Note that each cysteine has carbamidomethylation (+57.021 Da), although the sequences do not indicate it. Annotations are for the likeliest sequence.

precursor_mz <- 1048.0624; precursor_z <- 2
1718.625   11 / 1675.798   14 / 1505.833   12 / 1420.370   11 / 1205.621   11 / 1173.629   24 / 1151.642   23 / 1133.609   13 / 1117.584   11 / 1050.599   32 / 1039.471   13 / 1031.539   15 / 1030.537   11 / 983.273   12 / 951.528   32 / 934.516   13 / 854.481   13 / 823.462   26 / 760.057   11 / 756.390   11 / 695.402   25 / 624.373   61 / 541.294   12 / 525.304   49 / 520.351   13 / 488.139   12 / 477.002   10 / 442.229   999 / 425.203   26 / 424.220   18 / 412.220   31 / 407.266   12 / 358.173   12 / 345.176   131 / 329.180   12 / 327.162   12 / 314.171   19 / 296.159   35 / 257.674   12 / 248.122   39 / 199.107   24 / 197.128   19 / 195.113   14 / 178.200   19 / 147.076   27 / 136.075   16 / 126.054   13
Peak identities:
- 147.076: y1 +Q
- 248.122: y2 +T
- 345.176: y3 +P
- 442.229: y4 +P
- 541.294: y5 +V
- 197.128: b2 +PV
- 412.220: b4 +SQ
- 525.304: b5 +L
- 624.373: b6 +V
- 695.402: b7 +A
- 823.462: b8 +Q
- 951.528: b9 +Q
- 1050.599: b10 +V
- 1151.642: b11 +T
- 327.162: y3-H2O
- 424.220: y4-H2O
- 425.203: y4-NH3
- 934.516: b9-NH3
- 1133.609: b11-H2O
- 195.113: int PP
- 199.107: int PT
- 296.159: int PPT
- 329.180: int SQL
- 358.173: int TQQ
Call: PVSQLVAQQVTQQFVPPTQ
Probability correct: 0.99
Elemental formula: C94H151N25O29 | Monoisotopic mass: 2094.1110 Da | Error: -0.3 ppm | Cleavages seen: 14 of 18 | Measured neutral mass: 2094.110 Da

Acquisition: Conditions of this sample: run type: standard. The fragmentation method was HCD. The sample consists of synthetic peptides.